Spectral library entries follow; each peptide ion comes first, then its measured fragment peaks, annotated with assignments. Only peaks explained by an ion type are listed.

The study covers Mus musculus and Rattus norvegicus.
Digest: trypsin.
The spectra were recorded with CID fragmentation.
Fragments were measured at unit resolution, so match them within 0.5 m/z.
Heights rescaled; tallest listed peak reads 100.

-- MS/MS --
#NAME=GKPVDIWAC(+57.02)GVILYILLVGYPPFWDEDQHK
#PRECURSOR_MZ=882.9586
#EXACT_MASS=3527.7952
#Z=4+
|| mz || Rel. Int. || Ion ||
|| 610.42 || 3.8 || b6 ||
|| 649.89 || 76.1 || y10²⁺ ||
|| 731.41 || 66.8 || y11²⁺ ||
|| 759.93 || 100.0 || y12²⁺ ||
|| 809.34 || 48.3 || y13²⁺ ||
|| 900.13 || 11.8 || b16²⁺ ||
|| 922.63 || 10.8 || y15²⁺ ||
|| 956.67 || 13.3 || b17²⁺ ||
|| 957.31 || 2.7 || y7 ||
|| 1006.06 || 23.5 || b18²⁺ ||
|| 1034.83 || 26.5 || b19²⁺ ||
|| 1060.64 || 8.5 || y17²⁺ ||
|| 1116.93 || 12.6 || y18²⁺ ||
|| 1173.74 || 4.8 || y19²⁺ ||
|| 1298.66 || 7.3 || y10 ||
Match confidence: very strong